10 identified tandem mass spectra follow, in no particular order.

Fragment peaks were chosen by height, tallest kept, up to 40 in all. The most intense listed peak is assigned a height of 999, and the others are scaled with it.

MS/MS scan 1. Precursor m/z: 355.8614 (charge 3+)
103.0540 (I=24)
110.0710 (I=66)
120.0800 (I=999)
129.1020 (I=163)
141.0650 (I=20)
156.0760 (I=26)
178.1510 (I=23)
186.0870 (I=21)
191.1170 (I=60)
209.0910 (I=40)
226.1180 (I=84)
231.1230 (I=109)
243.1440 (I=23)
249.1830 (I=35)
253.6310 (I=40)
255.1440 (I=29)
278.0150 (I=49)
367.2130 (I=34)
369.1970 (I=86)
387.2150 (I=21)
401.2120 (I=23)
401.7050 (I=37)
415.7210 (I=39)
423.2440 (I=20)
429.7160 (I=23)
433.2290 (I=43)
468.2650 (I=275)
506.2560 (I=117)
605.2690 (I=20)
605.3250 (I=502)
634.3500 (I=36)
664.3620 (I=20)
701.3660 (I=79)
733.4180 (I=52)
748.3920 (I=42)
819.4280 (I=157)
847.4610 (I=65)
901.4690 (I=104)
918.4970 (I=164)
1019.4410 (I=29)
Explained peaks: 255.1440: y2 | 468.2650: y4 | 605.3250: y5 | 733.4180: y6 | 367.2130: y6++ | 847.4610: y7 | 918.4970: y8 | 415.7210: y7-NH3++ | 901.4690: y8-NH3 | 191.1170: a2 | 186.0870: internal AN | 243.1440: internal NK | 110.0710: H immonium | 120.0800: F immonium
Top hit: FANKHGRHV
Confidence: 99%

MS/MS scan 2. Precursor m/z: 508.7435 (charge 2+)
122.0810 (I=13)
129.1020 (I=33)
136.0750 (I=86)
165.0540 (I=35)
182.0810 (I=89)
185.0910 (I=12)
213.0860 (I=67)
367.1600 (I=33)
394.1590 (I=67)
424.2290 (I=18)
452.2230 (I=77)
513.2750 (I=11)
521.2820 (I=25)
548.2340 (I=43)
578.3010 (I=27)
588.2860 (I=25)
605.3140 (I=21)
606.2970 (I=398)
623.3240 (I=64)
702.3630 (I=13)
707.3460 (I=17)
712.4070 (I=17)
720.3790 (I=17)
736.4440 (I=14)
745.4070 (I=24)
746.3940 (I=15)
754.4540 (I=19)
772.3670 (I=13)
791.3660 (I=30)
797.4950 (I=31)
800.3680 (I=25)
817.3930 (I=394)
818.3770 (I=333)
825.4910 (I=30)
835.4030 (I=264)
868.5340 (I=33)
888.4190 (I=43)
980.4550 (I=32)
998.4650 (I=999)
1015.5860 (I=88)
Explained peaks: 182.0810: y1 | 394.1590: y3 | 548.2340: y5 | 791.3660: y7 | 888.4190: y8 | 623.3240: b6 | 720.3790: b7 | 835.4030: b8 | 452.2230: b4-NH3 | 605.3140: b6-H2O | 606.2970: b6-NH3 | 702.3630: b7-H2O | 817.3930: b8-H2O | 818.3770: b8-NH3 | 185.0910: internal SP | 213.0860: internal PD | 367.1600: internal PGPD | 136.0750: Y immonium
Top hit: QPRSPGPDY
Confidence: 99%

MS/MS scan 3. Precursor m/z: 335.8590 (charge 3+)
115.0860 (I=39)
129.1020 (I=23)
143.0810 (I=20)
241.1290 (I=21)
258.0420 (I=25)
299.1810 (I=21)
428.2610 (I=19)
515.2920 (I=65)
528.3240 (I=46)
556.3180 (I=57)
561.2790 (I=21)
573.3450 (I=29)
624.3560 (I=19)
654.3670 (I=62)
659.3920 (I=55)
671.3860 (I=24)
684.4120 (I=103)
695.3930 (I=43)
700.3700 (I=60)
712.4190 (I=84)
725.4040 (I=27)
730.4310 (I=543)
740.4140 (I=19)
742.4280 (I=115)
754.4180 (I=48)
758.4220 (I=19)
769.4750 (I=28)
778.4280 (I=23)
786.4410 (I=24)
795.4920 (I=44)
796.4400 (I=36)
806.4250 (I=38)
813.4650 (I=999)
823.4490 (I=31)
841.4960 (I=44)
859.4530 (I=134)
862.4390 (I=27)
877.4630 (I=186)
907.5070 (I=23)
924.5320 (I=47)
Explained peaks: 806.4250: y7 | 877.4630: y8 | 684.4120: b7 | 428.2610: y4-CH4SO | 515.2920: y5-CH4SO | 561.2790: y5-H2O | 742.4280: y7-CH4SO | 813.4650: y8-CH4SO | 859.4530: y8-H2O
Top hit: KAARSGLRM[+15.9949]
Confidence: 90%

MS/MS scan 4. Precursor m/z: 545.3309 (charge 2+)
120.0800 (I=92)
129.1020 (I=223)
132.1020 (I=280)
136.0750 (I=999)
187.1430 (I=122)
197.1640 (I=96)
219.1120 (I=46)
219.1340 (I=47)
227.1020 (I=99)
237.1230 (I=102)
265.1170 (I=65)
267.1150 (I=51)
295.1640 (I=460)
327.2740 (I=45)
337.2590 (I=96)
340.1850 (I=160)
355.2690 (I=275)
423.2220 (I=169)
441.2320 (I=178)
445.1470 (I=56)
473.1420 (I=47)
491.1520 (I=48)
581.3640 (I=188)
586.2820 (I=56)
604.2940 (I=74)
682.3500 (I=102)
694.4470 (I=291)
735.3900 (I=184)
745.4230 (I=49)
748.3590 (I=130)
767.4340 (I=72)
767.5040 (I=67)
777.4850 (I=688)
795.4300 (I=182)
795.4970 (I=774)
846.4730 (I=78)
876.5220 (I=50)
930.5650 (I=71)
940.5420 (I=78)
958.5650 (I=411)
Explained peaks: 132.1020: y1 | 295.1640: y2 | 581.3640: b5 | 795.4970: b7 | 958.5650: b8 | 777.4850: b7-H2O | 940.5420: b8-H2O | 767.5040: a7 | 930.5650: a8 | 136.0750: Y immonium
Top hit: KPLLETLYL
Confidence: 85%
Other contenders: something else, 15%

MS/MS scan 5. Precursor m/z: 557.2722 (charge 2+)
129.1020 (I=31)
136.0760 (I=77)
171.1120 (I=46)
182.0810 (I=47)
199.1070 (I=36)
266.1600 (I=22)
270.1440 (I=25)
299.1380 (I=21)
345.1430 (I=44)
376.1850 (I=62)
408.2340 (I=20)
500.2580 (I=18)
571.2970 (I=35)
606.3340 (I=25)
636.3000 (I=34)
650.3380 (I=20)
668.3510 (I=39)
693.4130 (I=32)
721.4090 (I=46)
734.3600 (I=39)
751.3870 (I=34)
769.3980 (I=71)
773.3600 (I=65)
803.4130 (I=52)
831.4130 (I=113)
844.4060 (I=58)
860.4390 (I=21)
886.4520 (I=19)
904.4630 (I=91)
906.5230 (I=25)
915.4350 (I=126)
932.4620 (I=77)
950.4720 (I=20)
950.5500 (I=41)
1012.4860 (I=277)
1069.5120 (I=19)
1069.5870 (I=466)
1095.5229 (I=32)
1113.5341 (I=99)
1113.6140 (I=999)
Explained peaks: 182.0810: y1 | 345.1430: y2 | 636.3000: y4 | 773.3600: y5 | 915.4350: y7 | 1012.4860: y8 | 199.1070: b2 | 270.1440: b3 | 606.3340: b6 | 769.3980: b7 | 932.4620: b8 | 751.3870: b7-H2O | 171.1120: a2 | 904.4630: a8 | 1113.5341: p | 408.2340: internal AAHK | 500.2580: internal AHKY | 668.3510: internal PAAHKY | 136.0760: Y immonium
Top hit: TPAAHKYYY
Confidence: 99%

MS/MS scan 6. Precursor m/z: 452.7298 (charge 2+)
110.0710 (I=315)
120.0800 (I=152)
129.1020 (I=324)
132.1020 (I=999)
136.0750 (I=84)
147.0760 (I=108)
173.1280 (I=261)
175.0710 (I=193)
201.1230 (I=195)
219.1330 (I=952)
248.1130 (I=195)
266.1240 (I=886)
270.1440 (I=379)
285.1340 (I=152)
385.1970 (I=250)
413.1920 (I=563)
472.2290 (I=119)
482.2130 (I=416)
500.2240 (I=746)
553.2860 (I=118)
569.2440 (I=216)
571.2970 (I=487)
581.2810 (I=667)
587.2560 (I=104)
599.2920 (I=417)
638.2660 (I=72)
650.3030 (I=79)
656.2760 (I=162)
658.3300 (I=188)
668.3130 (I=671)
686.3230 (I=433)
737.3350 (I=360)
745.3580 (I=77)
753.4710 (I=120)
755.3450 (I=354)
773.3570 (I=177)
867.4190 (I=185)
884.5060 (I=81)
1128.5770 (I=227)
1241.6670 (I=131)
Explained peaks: 132.1020: y1 | 219.1330: y2 | 266.1240: b3 | 413.1920: b4 | 500.2240: b5 | 599.2920: b6 | 686.3230: b7 | 773.3570: b8 | 201.1230: y2-H2O | 248.1130: b3-H2O | 482.2130: b5-H2O | 581.2810: b6-H2O | 668.3130: b7-H2O | 755.3450: b8-H2O | 385.1970: a4 | 472.2290: a5 | 571.2970: a6 | 658.3300: a7 | 745.3580: a8 | 147.0760: internal SS-CO | 175.0710: internal SS | 285.1340: internal HF | 110.0710: H immonium | 120.0800: F immonium
Top hit: GAHFSVSSL
Confidence: 99%

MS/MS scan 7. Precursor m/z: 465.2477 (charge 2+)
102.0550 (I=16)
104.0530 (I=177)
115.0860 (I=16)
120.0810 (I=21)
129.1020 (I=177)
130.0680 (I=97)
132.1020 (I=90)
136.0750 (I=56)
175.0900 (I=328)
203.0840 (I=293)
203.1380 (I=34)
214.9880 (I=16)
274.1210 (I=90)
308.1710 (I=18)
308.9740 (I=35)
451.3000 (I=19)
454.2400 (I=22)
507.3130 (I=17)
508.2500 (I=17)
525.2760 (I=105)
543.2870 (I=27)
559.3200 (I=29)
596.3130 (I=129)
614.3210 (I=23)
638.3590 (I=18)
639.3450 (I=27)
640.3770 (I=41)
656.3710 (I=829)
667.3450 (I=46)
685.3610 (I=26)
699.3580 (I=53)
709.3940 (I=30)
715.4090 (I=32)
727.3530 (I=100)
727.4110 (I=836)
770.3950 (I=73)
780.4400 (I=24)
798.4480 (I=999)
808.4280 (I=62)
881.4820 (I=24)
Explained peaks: 132.1020: y1 | 203.1380: y2 | 559.3200: y5 | 656.3710: y6 | 727.4110: y7 | 798.4480: y8 | 203.0840: b2 | 274.1210: b3 | 727.3530: b7 | 638.3590: y6-H2O | 639.3450: y6-NH3 | 709.3940: y7-H2O | 780.4400: y8-H2O | 175.0900: a2 | 699.3580: a7 | 454.2400: internal PRAE | 525.2760: internal PRAEA | 102.0550: E immonium | 104.0530: M immonium
Top hit: MAAPRAEAL
Confidence: 99%

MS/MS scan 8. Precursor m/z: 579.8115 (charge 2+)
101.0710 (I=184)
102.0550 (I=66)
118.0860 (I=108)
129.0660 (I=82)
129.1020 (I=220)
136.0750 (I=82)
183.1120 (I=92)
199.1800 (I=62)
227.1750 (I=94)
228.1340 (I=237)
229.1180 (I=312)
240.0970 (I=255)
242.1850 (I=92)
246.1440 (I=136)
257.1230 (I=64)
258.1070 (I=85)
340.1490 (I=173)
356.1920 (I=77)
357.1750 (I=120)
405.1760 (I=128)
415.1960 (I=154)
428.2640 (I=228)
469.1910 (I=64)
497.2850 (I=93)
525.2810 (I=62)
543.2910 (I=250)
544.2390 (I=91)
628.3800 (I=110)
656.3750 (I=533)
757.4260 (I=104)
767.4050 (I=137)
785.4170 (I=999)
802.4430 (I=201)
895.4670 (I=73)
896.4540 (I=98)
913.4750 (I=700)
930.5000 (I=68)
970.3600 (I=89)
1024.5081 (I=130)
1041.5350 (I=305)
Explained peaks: 118.0860: y1 | 246.1440: y2 | 242.1850: b2 | 428.2640: b3 | 543.2910: b4 | 656.3750: b5 | 785.4170: b6 | 913.4750: b7 | 1041.5350: b8 | 228.1340: y2-H2O | 229.1180: y2-NH3 | 356.1920: y3-H2O | 357.1750: y3-NH3 | 525.2810: b4-H2O | 767.4050: b6-H2O | 895.4670: b7-H2O | 896.4540: b7-NH3 | 1024.5081: b8-NH3 | 628.3800: a5 | 757.4260: a6 | 240.0970: internal EQ-H2O | 257.1230: internal QQ | 258.1070: internal EQ | 415.1960: internal LWD | 544.2390: internal WDLE | 101.0710: Q immonium | 102.0550: E immonium
Top hit: KLWDLEQQV
Confidence: 99%

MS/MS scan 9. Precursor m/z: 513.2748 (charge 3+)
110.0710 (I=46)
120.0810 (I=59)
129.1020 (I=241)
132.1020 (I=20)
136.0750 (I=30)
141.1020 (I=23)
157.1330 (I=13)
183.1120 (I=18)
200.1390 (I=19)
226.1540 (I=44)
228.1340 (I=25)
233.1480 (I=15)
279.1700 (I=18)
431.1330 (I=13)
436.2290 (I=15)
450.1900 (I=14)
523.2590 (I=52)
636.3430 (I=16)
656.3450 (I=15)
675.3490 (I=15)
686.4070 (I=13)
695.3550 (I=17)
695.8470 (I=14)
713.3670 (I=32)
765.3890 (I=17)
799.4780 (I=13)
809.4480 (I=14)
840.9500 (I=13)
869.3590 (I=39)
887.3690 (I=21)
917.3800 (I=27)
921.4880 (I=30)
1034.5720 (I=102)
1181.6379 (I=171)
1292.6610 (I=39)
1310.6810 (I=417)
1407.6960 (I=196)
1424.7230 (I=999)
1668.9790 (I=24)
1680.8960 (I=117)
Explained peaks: 436.2290: y4 | 523.2590: y5 | 636.3430: y6 | 765.3890: y7 | 921.4880: y8 | 1034.5720: y9 | 1181.6379: y10 | 1310.6810: y11 | 1424.7230: y12 | 228.1340: b2 | 1292.6610: y11-H2O | 1407.6960: y12-NH3 | 200.1390: a2 | 120.0810: F immonium
Top hit: INEFLRELSFGRG
Confidence: 99%

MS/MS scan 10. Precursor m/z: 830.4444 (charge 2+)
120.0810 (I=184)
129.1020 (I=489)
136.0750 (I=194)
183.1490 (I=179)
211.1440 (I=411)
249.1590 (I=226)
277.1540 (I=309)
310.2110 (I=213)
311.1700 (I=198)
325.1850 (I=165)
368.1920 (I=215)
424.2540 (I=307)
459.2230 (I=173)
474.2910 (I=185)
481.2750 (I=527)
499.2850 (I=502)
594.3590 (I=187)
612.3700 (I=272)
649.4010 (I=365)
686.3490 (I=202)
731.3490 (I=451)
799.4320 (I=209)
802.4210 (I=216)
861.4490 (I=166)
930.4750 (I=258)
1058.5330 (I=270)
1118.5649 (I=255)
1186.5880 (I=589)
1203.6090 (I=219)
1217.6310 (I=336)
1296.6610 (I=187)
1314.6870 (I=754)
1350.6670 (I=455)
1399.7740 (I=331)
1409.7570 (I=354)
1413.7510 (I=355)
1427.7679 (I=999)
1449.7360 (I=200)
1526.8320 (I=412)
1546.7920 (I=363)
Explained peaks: 474.2910: y4 | 861.4490: y7 | 1203.6090: y10 | 1350.6670: y11 | 1449.7360: y12 | 1546.7920: y13 | 211.1440: b2 | 310.2110: b3 | 686.3490: b6 | 799.4320: b7 | 930.4750: b8 | 1058.5330: b9 | 1186.5880: b10 | 1314.6870: b11 | 1427.7679: b12 | 1526.8320: b13 | 1296.6610: b11-H2O | 1409.7570: b12-H2O | 183.1490: a2 | 1399.7740: a12 | 459.2230: internal PVFD | 120.0810: F immonium
Top hit: LPVFDNLMQQKLVD
Confidence: 99%

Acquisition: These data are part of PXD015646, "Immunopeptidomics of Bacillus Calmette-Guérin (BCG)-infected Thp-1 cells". The workflow contained no protease digestion step. What were the spectra measured on? Orbitrap Fusion Lumos.